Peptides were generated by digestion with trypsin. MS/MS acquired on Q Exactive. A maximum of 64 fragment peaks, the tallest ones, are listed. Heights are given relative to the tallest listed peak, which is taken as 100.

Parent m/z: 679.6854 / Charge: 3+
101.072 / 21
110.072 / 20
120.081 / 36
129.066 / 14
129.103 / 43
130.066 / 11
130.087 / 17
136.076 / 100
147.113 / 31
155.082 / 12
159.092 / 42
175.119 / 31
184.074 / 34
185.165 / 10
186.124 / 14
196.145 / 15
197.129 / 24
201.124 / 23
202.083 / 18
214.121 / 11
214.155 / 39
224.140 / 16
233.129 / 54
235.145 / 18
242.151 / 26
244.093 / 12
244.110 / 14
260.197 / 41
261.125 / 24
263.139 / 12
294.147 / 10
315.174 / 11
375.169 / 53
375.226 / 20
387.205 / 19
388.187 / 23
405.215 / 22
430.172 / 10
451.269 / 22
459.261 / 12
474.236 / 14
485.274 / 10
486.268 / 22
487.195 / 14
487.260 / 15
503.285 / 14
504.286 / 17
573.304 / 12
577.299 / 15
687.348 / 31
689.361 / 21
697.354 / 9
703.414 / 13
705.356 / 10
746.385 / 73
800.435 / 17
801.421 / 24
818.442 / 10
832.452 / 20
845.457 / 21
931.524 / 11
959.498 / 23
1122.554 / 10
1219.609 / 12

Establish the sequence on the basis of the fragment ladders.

Since the precursor at m/z 679.6854 has charge 3+, its neutral mass is 2036.034 Da.

y series | from C-terminus | start H2O + H+ (19.018):
y1 147.113: +128.095 = K
y2 260.197: +113.084 = L/I
y3 375.226: +115.029 = D
y4 503.285: +128.059 = Q
y5 689.361: +186.076 = W
y6 746.385: +57.024 = G
y7 845.457: +99.072 = V
y8 959.498: +114.041 = N
y9 1122.554: +163.056 = Y
y10 1219.609: +97.055 = P
Between the last y ion and the whole peptide (MH+): 817.43 = a gap, not read here

b series, N-terminal end first, starting from the mass of a proton (1.007):
b2 242.151: +241.144 = a gap that could be L/I + Q
b3 405.215: +163.064 = Y
b4 504.286: +99.071 = V
b6 705.356: +201.070 = a gap that could be N + S
b7 818.442: +113.086 = L/I

These steps get as far as [gap 241.144]YV[gap 201.070]LPYNVGWQDLK, leaving the gaps open. I and L are not distinguished.

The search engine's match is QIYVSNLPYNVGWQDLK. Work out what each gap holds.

- QI: calculated 241.143, observed 241.144
- SN: calculated 201.075, observed 201.070
Calculated mass 2036.037 Da; observed 2036.034 Da.

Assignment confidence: very high, 99%
Peaks accounted for: 101.072 -> a1 | 129.103 -> y1-H2O | 130.087 -> y1-NH3 | 136.076 -> immonium Y | 147.113 -> y1 | 159.092 -> immonium W | 184.074 -> SN-H2O internal | 186.124 -> NV-CO internal | 202.083 -> SN internal | 214.121 -> NV internal | 214.155 -> a2 | 224.140 -> b2-H2O | 233.129 -> PY-CO internal | 235.145 -> YV-CO internal | 242.151 -> b2 | 244.093 -> QD internal | 244.110 -> GW internal | 260.197 -> y2 | 261.125 -> PY internal | 263.139 -> YV internal | 375.169 -> PYN internal | 375.226 -> y3 | 387.205 -> b3-H2O | 388.187 -> b3-NH3 | 405.215 -> b3 | 430.172 -> WQD internal | 474.236 -> PYNV internal | 485.274 -> y4-H2O | 486.268 -> b4-H2O | 487.195 -> GWQD internal | 487.260 -> b4-NH3 | 503.285 -> y4 | 504.286 -> b4 | 573.304 -> b5-H2O | 687.348 -> b6-H2O | 689.361 -> y5 | 705.356 -> b6 | 746.385 -> y6 | 800.435 -> b7-H2O | 801.421 -> b7-NH3 | 818.442 -> b7 | 845.457 -> y7 | 959.498 -> y8 | 1122.554 -> y9 | 1219.609 -> y10